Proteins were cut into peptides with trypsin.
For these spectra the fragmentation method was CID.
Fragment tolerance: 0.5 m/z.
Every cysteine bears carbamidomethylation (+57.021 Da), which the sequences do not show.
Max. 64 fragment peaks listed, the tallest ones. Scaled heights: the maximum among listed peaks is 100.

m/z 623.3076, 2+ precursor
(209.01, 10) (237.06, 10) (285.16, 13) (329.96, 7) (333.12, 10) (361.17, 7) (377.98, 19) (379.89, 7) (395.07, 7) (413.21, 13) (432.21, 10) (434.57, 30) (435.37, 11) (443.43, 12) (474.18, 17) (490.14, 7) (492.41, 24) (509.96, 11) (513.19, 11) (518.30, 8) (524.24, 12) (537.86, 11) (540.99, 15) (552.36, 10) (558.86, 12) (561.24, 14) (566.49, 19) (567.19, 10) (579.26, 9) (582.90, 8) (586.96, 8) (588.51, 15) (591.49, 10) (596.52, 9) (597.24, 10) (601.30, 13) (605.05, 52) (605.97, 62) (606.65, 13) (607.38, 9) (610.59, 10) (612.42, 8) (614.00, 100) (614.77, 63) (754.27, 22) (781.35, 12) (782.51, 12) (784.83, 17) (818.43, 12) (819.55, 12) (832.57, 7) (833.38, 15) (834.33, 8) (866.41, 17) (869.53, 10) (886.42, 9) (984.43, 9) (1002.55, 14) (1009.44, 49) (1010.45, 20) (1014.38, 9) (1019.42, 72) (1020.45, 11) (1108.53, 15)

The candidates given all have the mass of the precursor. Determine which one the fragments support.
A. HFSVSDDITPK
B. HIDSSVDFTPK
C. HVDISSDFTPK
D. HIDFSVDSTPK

C, that is, HVDISSDFTPK. Matched b and y ions per candidate: 4 for A, 6 for B, 10 for C and 4 for D.

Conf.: 99%
Peak identities: 237.06 (b2+) | 492.41 (y4+) | 524.24 (a5+) | 552.36 (b5+) | 607.38 (y5+) | 614.00 (parent-H2O++) | 754.27 (b7+) | 781.35 (y7+) | 984.43 (b9-H2O+) | 1002.55 (b9+) | 1009.44 (y9+) | 1010.45 (y9+ M+1) | 1108.53 (y10+)